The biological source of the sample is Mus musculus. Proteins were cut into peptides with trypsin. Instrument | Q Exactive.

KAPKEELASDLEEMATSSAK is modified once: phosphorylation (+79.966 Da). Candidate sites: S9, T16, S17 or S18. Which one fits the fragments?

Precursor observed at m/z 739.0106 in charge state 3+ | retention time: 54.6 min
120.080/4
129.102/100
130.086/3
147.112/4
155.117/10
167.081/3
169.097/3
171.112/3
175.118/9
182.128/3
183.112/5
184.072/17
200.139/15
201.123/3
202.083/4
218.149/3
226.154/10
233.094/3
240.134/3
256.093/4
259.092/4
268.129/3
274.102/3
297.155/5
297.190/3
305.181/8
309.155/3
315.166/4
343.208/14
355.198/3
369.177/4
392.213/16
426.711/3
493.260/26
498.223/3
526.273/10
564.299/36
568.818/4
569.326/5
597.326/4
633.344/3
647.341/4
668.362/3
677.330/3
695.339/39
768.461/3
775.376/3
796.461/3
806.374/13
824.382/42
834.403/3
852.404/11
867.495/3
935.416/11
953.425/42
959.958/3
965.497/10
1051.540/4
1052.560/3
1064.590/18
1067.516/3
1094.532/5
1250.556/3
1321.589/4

The assignment to S9 agrees with y7 at 695.339, y8 at 824.382 and y9 at 953.425, while the assignment to T16 does not. S9, not S17, is consistent with y7 at 695.339, y8 at 824.382 and y9 at 953.425. When tested against y7 at 695.339, y8 at 824.382 and y9 at 953.425, the placement at S9 holds and the placement at S18 does not. The modification is on S9: KAPKEELAS(ph)DLEEMATSSAK.

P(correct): 0.99
Identified fragments: y1 147.11, y2 218.15, y3 305.18, y4 392.21, y5 493.26, y6 564.30, y7 695.34, y8 824.38, y9 953.43, b2 200.14, b3 297.19, b7 796.46, b8 867.50, y1-H2O 129.10, y1-NH3 130.09, y2-NH3 201.12, y7-H2O 677.33, y8-H2O 806.37, y9-H2O 935.42, y12-H3PO4 1250.56, y13-H3PO4 1321.59, b2-H2O 182.13, b2-NH3 183.11, b10-H3PO4 1051.54, b10-H3PO4++ 526.27, b12-H3PO4++ 647.34, a7 768.46, int. AP 169.10, int. PK 226.15, int. EE 259.09, int. PKE 355.20, int. PKEEL 597.33, int. PKEELA 668.36